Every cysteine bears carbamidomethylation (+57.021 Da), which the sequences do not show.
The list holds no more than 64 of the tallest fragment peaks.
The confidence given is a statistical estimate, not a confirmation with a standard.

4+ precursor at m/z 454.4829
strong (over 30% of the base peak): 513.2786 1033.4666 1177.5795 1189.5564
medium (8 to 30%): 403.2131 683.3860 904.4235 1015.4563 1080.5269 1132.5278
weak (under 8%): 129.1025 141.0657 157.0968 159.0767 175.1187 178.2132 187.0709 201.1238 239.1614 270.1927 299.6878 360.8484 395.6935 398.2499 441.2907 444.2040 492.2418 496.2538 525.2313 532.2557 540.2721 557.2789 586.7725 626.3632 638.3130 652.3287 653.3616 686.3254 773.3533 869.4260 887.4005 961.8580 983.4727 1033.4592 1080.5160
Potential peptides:
1) RLQDIGVENSEENRR (99%)
Modified residues: none; Chemical formula: C72H123N27O28; Source protein: Fructose-bisphosphate aldolase (LOC113493218, A0A7E5VF44); Location: 71-85; Species: Trichoplusia ni
Peak labels:
- 129.10: internal-GV-CO
- 157.10: internal-GV
- 175.12: y1
- 270.19: b2
- 395.69: y6²⁺
- 398.25: b3
- 444.20: y7-NH3²⁺
- 496.25: b4-NH3
- 513.28: b4
- 557.28: y4-NH3
- 586.77: y10-NH3²⁺
- 626.36: b5
- 683.39: b6
- 686.33: y5-NH3
- 887.40: y7-NH3
- 904.42: y7
- 1015.46: y8-H2O
- 1033.47: y8
- 1132.53: y9
- 1189.56: y10

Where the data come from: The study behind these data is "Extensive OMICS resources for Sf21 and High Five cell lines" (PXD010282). The study covers Spodoptera frugiperda and Trichoplusia ni. Conditions of this sample: strain: High Five; material: cells; extract: tryptic peptides, high pH reversed-phase prefractionated; method: MaxQuant Andromeda peak list, HCD FTMS. Proteins were proteolysed with trypsin. Processing: isotope clusters collapsed and converted to charge 1; other peaks left as measured.